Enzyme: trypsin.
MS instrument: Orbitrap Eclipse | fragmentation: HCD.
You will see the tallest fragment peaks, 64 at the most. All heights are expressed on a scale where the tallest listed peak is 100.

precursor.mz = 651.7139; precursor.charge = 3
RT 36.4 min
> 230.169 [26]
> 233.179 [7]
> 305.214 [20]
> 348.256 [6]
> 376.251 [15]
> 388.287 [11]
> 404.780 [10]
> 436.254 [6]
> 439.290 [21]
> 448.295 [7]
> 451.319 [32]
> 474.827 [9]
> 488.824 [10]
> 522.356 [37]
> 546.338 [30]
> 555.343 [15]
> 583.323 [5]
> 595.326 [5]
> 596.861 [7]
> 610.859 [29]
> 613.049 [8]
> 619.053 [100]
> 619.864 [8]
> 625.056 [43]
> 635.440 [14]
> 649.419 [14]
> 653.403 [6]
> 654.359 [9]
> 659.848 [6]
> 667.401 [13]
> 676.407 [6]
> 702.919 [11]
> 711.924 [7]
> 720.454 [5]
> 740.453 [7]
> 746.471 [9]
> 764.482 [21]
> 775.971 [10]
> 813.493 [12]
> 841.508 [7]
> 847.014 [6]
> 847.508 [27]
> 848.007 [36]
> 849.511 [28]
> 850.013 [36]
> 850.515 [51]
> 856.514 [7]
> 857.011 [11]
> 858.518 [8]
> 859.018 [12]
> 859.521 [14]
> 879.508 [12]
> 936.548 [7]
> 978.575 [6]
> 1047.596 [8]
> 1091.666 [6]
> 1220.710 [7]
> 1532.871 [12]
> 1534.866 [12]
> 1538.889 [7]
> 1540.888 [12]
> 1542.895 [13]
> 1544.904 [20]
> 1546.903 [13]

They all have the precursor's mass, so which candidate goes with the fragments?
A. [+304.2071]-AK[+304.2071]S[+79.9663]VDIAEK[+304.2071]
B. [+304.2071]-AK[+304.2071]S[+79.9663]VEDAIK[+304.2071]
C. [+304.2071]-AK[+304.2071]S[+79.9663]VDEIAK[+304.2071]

Answer: C
Count the b and y ions that match: 7 for A, 7 for B and 10 for C.

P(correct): 99%
Fragment assignments: intact tag at 305.214 | a(1) at 348.256 | b(1) at 376.251 | b(2)²⁺ at 404.780 | b(3)-H3PO4²⁺ at 439.290 | y(1) at 451.319 | b(4)-H3PO4²⁺ at 488.824 | y(2) at 522.356 | b(5)-H3PO4²⁺ at 546.338 | b(5)²⁺ at 595.326 | b(6)-H3PO4²⁺ at 610.859 | precursor-H3PO4³⁺ at 619.053 | y(3) at 635.440 | b(6)²⁺ at 659.848 | b(7)-H3PO4²⁺ at 667.401 | b(8)-H3PO4²⁺ at 702.919 | y(8)-H3PO4²⁺ at 740.453 | y(4)-H2O at 746.471 | y(4) at 764.482 | y(5) at 879.508 | y(6) at 978.575 | y(7)-H3PO4 at 1047.596 | b(5)-H3PO4 at 1091.666 | b(6)-H3PO4 at 1220.710